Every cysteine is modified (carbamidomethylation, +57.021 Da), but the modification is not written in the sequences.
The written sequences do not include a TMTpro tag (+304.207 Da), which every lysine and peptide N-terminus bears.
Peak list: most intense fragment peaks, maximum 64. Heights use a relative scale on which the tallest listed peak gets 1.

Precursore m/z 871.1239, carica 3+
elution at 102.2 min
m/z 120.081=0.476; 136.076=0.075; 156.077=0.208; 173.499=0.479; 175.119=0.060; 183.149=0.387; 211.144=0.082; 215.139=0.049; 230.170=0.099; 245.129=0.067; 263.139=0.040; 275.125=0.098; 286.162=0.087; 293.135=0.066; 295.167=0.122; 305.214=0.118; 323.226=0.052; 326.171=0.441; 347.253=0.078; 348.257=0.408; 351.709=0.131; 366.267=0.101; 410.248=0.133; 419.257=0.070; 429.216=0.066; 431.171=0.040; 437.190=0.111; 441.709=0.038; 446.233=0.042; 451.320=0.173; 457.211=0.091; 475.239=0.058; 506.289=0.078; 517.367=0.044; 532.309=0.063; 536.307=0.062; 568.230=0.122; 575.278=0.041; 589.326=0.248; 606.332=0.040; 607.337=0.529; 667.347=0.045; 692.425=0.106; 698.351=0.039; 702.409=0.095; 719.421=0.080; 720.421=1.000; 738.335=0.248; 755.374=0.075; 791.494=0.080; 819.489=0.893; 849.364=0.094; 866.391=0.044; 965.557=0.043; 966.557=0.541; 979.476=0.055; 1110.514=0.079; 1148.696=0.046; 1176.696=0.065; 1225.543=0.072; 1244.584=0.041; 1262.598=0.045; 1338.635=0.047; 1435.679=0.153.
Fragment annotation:
mz,ion
720.421,b4
819.489,b5
966.557,b6
607.337,b3
120.081,immonium F
326.171,int(PID)
183.149,int(PL-CO)
738.335,y7
589.326,b3-H2O
156.077,y1
1435.679,y13
568.230,y5
305.214,tag ion
437.190,y4
692.425,a4
275.125,y2-H2O
702.409,b4-H2O
849.364,y8-NH3
457.211,int(PIDM)
211.144,int(PL)
791.494,a5
1110.514,y10
506.289,b2
1225.543,y11
419.257,b1
245.129,int(FP)
293.135,y2
1176.696,b8
536.307,int(PLPID)
979.476,y9
215.139,int(TI)
1338.635,y12
1148.696,a8
667.347,int(PLPIDM)
866.391,y8
698.351,int(PIDMLQ)
First choice: NSTIVFPLPIDMLQGIMGSHH
Probability correct: 99%
Theoretical neutral mass: 2610.3623 Da
Bond coverage: 17 of 20
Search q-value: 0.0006
Protein match: RCG45489, isoform CRA_a (Stom, F7EZ18)

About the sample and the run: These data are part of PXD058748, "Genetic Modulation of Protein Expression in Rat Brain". The sample is from Rattus norvegicus. Conditions of this sample: material: whole brain. Protease used: trypsin. Tandem mass spectra were obtained on Orbitrap Fusion by means of HCD fragmentation.